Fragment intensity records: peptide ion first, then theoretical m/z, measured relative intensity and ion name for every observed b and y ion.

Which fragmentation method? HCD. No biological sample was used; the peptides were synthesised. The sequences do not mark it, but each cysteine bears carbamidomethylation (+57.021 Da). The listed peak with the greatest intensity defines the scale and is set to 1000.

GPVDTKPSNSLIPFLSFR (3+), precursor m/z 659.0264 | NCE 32
    155.08,91 b2
    175.12,88 y1
    254.15,50 b3
    369.18,36 b4
    383.72,226 y6(2+)
    409.22,41 y3
    440.26,31 y7(2+)
    470.22,36 b5
    492.24,22 b10(2+)
    522.30,106 y4
    548.79,30 b11(2+)
    598.32,30 b6
    669.37,93 y5
    766.42,1000 y6
    861.46,24 y15(2+)
    879.51,81 y7
    896.45,23 b9
    983.48,54 b10
    992.59,23 y8
    1096.56,122 b11
    1209.65,30 b12
    1377.75,21 y12

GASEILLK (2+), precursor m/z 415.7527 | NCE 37
    129.07,736 b2
    147.11,886 y1
    216.10,80 b3
    243.69,7 y4(2+)
    260.20,1000 y2
    345.14,21 b4
    373.28,520 y3
    458.22,12 b5
    486.36,373 y4
    615.41,102 y5
    702.44,230 y6

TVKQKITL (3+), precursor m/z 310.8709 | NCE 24
    132.10,1000 y1
    201.12,437 b2
    233.15,279 y2
    349.73,323 b6(2+)
    365.74,933 y6(2+)
    400.26,509 b7(2+)
    415.28,882 y7(2+)
    474.33,152 y4
    585.37,291 b5
    602.39,313 y5
    698.46,344 b6

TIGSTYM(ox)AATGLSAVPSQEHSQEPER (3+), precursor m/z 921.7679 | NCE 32
    175.12,167 y1
    215.14,191 b2
    272.16,75 b3
    401.21,159 y3
    441.71,24 y7(2+)
    530.26,50 y4
    613.77,47 y10(2+)
    658.32,76 y5
    662.30,507 y11(2+)
    711.83,40 y12(2+)
    745.35,164 y6
    747.35,53 y13(2+)
    790.87,27 y14(2+)
    875.92,39 y16(2+)
    882.41,164 y7
    926.45,67 y17(2+)
    961.96,39 y18(2+)
    997.48,71 y19(2+)
    1009.98,37 b20(2+)
    1011.45,89 y8
    1013.46,27 b10
    1070.48,35 b11
    1071.00,39 y20(2+)
    1117.52,50 b22(2+)
    1139.51,50 y9
    1183.57,87 b12
    1226.54,61 y10
    1275.08,32 y24(2+)
    1323.59,1000 y11
    1422.66,85 y12
    1493.70,44 y13
    1580.73,73 y14

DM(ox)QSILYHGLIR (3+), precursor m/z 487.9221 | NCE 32
    175.12,279 y1
    263.07,285 b2
    288.20,65 y2
    298.19,644 y5(2+)
    379.72,325 y6(2+)
    391.13,63 b3
    401.29,78 y3
    436.26,487 y7(2+)
    458.31,1000 y4
    478.16,24 b4
    492.80,223 y8(2+)
    536.32,418 y9(2+)
    591.24,13 b5
    595.37,775 y5
    600.35,110 y10(2+)
    758.43,610 y6
    871.51,401 y7
    984.60,94 y8
    1071.63,33 y9

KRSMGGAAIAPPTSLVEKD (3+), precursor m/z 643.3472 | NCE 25
    134.04,14 y1
    262.14,37 y2
    344.68,19 b7(2+)
    380.20,223 b8(2+)
    391.18,16 y3
    436.74,412 b9(2+)
    444.74,15 y8(2+)
    472.26,611 b10(2+)
    490.25,15 y4
    493.26,1000 y9(2+)
    520.79,104 b11(2+)
    528.78,136 y10(2+)
    585.32,13 y11(2+)
    688.36,42 b7
    690.37,13 y6
    719.90,16 b15(2+)
    759.39,171 b8
    769.43,32 b16(2+)
    791.41,11 y7
    833.95,38 b17(2+)
    872.48,150 b9
    888.47,177 y8
    943.51,361 b10
    985.52,756 y9
    1056.56,142 y10
    1169.64,22 y11

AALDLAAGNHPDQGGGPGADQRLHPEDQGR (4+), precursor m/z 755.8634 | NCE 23
    143.08,108 b2
    175.12,26 y1
    256.17,103 b3
    280.13,58 y7(3+)
    351.16,65 y6(2+)
    360.20,38 y3
    371.19,310 b4
    484.28,141 b5
    525.93,32 y14(3+)
    555.31,97 b6
    618.32,198 y10(2+)
    626.35,61 b7
    696.33,55 y20(3+)
    701.32,45 y6
    728.36,29 b23(3+)
    742.01,72 y21(3+)
    780.03,36 y22(3+)
    788.38,49 y14(2+)
    799.03,470 y23(3+)
    800.38,51 b18(2+)
    822.71,650 y24(3+)
    835.90,41 b19(2+)
    845.41,48 y16(2+)
    846.39,1000 y25(3+)
    884.09,408 y26(3+)
    922.43,644 y27(3+)
    934.47,38 b10
    937.95,38 y18(2+)
    960.12,228 y28(3+)
    995.46,34 y19(2+)
    1043.99,136 y20(2+)

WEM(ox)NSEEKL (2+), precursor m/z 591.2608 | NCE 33
    132.10,242 y1
    260.20,787 y2
    316.13,479 b2
    389.24,378 y3
    433.70,62 y7(2+)
    463.16,336 b3
    518.28,152 y4
    605.31,358 y5
    664.24,63 b5
    719.36,482 y6
    793.28,73 b6
    866.39,1000 y7
    995.43,951 y8

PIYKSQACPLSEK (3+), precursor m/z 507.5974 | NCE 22
    147.11,47 y1
    211.14,143 b2
    276.16,10 y2
    287.17,44 y5(2+)
    363.19,23 y3
    367.18,33 y6(2+)
    374.21,14 b3
    394.72,30 b7(2+)
    466.73,15 y8(2+)
    474.73,131 b8(2+)
    510.24,7 y9(2+)
    523.26,11 b9(2+)
    573.32,220 y5
    579.80,9 b10(2+)
    623.32,22 b11(2+)
    655.82,1000 y11(2+)
    687.84,25 b12(2+)
    712.37,292 y12(2+)
    733.35,50 y6
    788.43,12 b7
    804.39,37 y7
    932.45,7 y8
    948.46,17 b8
    1019.48,39 y9

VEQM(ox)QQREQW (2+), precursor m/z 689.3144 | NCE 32
    205.10,492 y1
    229.12,833 b2
    333.16,144 y2
    357.18,583 b3
    437.71,11 y6(2+)
    458.72,83 b7(2+)
    462.20,41 y3
    504.21,222 b4
    511.23,56 y7(2+)
    523.24,181 b8(2+)
    575.26,98 y8(2+)
    587.27,97 b9(2+)
    618.30,990 y4
    632.27,90 b5
    746.36,751 y5
    760.33,34 b6
    874.42,1000 y6
    916.43,178 b7
    1021.45,577 y7
    1045.47,271 b8
    1149.51,403 y8
    1173.53,168 b9
    1278.55,95 y9

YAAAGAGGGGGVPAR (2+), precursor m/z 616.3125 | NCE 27
    175.12,26 y1
    235.11,404 b2
    306.14,528 b3
    343.21,305 y3
    364.20,6 y9(2+)
    377.18,142 b4
    399.71,21 y10(2+)
    428.23,79 y11(2+)
    434.20,139 b5
    442.28,19 y4
    463.74,118 y12(2+)
    499.26,211 y13(2+)
    505.24,118 b6
    534.78,40 y14(2+)
    556.32,81 y6
    562.26,33 b7
    613.34,150 y7
    619.28,19 b8
    670.36,280 y8
    676.30,9 b9
    727.38,1000 y9
    790.35,19 b11
    798.42,324 y10
    855.44,1000 y11
    889.42,65 b12
    926.48,421 y12
    997.52,269 y13
    1068.55,35 y14

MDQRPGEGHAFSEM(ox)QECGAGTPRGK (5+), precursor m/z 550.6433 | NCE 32
    147.11,98 y1
    204.13,43 y2
    229.15,99 y4(2+)
    247.07,120 b2
    301.82,52 y9(3+)
    308.18,121 y6(2+)
    336.82,48 b9(3+)
    343.70,139 y7(2+)
    372.21,280 y8(2+)
    452.23,651 y9(2+)
    457.29,786 y4
    481.54,113 b13(3+)
    504.72,321 b9(2+)
    516.75,231 y10(2+)
    530.55,125 b14(3+)
    531.23,236 b4
    540.24,376 b10(2+)
    558.34,137 y5
    613.77,232 b11(2+)
    615.36,1000 y6
    654.30,121 y12(2+)
    657.29,190 b12(2+)
    686.39,266 y7
    721.81,751 b13(2+)
    740.33,72 y21(3+)
    743.42,666 y8
    795.33,374 b14(2+)
    814.35,68 b7
    859.36,136 b15(2+)
    871.37,119 b8
    871.39,119 y16(2+)
    903.45,201 y9

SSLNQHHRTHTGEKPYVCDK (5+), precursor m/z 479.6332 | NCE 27
    147.11,191 y1
    175.07,691 b2
    261.12,55 y4(2+)
    391.18,1000 y6(2+)
    422.17,167 y3
    445.21,93 y11(3+)
    455.23,69 y7(2+)
    521.24,217 y4
    530.26,89 b5
    530.93,143 y13(3+)
    531.27,124 b9(2+)
    548.26,112 y9(2+)
    570.95,86 b15(3+)
    576.61,444 y14(3+)
    598.78,174 y10(2+)
    599.79,107 b10(2+)
    622.30,243 y15(3+)
    664.99,146 y16(3+)
    684.30,234 y5
    703.00,396 y17(3+)
    781.35,503 y6